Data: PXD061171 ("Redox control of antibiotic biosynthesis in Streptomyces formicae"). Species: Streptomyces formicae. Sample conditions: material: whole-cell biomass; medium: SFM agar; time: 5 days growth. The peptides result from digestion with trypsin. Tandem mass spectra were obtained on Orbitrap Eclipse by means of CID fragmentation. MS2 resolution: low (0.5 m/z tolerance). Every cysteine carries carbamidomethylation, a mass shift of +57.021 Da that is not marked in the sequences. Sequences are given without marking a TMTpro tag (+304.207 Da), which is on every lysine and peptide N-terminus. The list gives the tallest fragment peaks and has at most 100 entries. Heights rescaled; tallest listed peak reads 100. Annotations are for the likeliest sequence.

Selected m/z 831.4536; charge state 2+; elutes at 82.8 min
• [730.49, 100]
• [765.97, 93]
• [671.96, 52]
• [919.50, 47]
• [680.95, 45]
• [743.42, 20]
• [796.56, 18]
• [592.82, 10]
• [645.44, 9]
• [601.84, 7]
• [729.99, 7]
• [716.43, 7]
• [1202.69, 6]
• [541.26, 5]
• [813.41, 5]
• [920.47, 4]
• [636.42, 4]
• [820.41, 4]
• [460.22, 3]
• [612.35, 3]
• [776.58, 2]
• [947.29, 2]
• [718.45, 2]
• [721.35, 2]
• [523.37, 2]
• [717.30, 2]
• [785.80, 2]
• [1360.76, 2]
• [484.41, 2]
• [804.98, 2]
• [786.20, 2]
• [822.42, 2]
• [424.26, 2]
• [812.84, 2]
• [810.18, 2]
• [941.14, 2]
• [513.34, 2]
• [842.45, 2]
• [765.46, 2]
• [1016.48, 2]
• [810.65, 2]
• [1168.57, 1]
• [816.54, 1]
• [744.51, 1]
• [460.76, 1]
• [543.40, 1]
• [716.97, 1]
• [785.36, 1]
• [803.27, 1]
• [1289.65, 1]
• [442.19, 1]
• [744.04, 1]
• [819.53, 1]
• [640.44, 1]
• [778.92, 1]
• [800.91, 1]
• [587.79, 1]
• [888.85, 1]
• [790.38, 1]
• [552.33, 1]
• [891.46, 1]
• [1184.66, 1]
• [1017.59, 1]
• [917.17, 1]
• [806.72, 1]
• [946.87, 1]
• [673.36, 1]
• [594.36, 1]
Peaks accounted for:
ion	m/z
y5	460.22
y8	743.42
b4	820.41
b5	919.50
b8	1202.69
b8 2+	601.84
b10	1360.76
b10 2+	680.95
b11 2+	730.49
b12 2+	765.97
y6-H2O	541.26
b8-H2O 2+	592.82
b10-H2O 2+	671.96
a3 or b9 2+	645.44
b5 iso1	920.47
Call: AHCFVPSVSAVAL (0.99)
Monoisotopic mass: 1660.8932 Da
Mass error: -0.3 ppm
Intensity explained: 78%
Bond coverage: 6 of 12
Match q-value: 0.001
Observed mass: 1660.893 Da
Order not fixed by the main ion series: A1-F4, P6-V8, S9-A10